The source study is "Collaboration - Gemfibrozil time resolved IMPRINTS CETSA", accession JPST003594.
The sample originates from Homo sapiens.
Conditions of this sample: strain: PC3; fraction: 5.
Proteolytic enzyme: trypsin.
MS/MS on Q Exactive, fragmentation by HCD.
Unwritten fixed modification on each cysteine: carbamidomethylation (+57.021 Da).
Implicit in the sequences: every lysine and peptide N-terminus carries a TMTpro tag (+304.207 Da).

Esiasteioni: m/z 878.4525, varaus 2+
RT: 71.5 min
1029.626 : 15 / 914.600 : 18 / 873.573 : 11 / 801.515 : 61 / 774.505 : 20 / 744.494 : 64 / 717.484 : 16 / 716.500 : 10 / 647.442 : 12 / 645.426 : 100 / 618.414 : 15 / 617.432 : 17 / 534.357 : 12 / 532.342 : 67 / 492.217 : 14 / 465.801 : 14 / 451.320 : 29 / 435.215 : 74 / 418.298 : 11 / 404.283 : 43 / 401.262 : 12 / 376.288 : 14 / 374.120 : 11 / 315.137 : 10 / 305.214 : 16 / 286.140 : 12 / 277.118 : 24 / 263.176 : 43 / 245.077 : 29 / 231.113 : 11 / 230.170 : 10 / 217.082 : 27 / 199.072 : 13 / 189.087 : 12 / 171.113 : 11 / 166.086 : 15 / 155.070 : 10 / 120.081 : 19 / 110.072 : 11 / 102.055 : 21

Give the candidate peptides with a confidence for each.
  VQLVGLDEESSEF 99%

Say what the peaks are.
- 102.055: immonium E
- 120.081: immonium F
- 166.086: y1
- 171.113: GL internal
- 189.087: ES-CO internal
- 199.072: ES-H2O internal
- 217.082: ES internal
- 245.077: DE internal
- 277.118: y2-H2O
- 286.140: GLD internal
- 305.214: cleaved tag
- 374.120: DEE internal
- 376.288: a1
- 404.283: b1
- 532.342: b2
- 617.432: a3
- 645.426: b3
- 716.500: a4
- 744.494: b4
- 801.515: b5
- 914.600: b6
- 1029.626: b7

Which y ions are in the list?
y1.